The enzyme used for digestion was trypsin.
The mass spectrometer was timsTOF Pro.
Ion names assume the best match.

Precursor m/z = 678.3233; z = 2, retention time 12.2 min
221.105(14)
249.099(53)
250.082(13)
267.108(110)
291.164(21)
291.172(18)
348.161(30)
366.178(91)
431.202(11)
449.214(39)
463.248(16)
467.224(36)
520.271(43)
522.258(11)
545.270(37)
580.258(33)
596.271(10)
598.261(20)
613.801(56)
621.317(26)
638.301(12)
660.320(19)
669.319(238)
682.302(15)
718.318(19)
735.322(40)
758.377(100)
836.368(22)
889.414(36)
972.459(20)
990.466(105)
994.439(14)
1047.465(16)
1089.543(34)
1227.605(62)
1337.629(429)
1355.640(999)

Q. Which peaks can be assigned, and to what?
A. y3 +SGK = 291.16, y5 +TA = 463.25, y6 +G = 520.27, y7 +T = 621.32, y8 +H = 758.38, y9 +M = 889.41, y10 +T = 990.47, y11 +V = 1089.54, y11^2 = 545.27, y12^2 +H = 613.80, b2 +EH = 267.11, b3 +V = 366.18, b4 +T = 467.22, b5 +M = 598.26, b6 +H = 735.32, b7 +T = 836.37, b9 +GT = 994.44, y10-H2O = 972.46, b2-H2O = 249.10, b3-H2O = 348.16, b4-H2O = 449.21, b5-H2O = 580.26, b10-H2O = 1047.47, p-H2O^2 = 669.32, p = 1355.64

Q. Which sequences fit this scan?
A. EHVTMHTGTASGK
Probability correct: 99%

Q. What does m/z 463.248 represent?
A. The peak at m/z 463.248 is y5: the last 5 residues (TASGK), charge 1+.

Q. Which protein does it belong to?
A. Acyl-[acyl-carrier-protein]--UDP-N-acetylglucosamine O-acyltransferase (lpxA, B8GWR1), residues 89 to 101.